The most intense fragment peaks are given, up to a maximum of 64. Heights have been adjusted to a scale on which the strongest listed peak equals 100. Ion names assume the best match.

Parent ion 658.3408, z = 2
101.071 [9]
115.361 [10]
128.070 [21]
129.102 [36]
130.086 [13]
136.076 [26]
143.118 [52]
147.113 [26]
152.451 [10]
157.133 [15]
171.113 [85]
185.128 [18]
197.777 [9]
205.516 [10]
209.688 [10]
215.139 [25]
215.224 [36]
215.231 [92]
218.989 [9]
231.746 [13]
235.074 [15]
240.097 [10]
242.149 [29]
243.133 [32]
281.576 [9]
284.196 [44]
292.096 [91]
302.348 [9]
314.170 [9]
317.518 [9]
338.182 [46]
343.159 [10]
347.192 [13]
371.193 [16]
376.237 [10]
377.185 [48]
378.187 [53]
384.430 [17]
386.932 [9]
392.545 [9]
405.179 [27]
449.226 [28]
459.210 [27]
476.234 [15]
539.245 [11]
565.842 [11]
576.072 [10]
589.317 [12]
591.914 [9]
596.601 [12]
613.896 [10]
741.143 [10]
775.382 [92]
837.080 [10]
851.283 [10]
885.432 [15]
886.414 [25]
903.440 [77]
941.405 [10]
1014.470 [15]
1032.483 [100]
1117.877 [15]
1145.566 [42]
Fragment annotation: 147.113 y1 | 347.192 y3 | 476.234 y4 | 589.317 y5 | 775.382 y7 | 903.440 y8 | 1032.483 y9 | 1145.566 y10 | 171.113 b2 | 284.196 b3 | 129.102 y1-18 | 130.086 y1-17 | 459.210 y4-17 | 885.432 y8-18 | 886.414 y8-17 | 1014.470 y9-18 | 143.118 a2 | 157.133 int(AI-28) | 185.128 int(AI) | 215.139 int(IE-28) | 243.133 int(IE) | 314.170 int(AIE) | 371.193 int(IEQ) | 101.071 Q immonium
Plausible peptides:
1. VAIEQGELEAEK, 0.99
Mods: none | Calculated mass: 1314.6667 Da | Precursor mass error: +0.3 ppm | Bonds covered: 8 of 11 | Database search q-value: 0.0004 | Protein: Flotillin family inner membrane protein sll1021 (sll1021, P72929) | Location: 283-294 | Measured neutral mass: 1314.667 Da | Stretches of unproven order: V1-A2, G6-E7, A10-E11

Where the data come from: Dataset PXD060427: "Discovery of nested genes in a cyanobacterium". The sample was taken from Synechocystis sp. PCC 6803. The sample: strain: PCC 6803 wild type; material: cells; genotype: wild type carrying rhamnose-inducible FLAG-tagged protein plasmid; medium: CD medium, high-density cultivation; time: 24 h after rhamnose induction; extract: anti-FLAG co-immunoprecipitation eluate. Digestion protease: trypsin. The instrument was Q Exactive HF. The software merged each recognised isotope cluster into one peak at charge 1.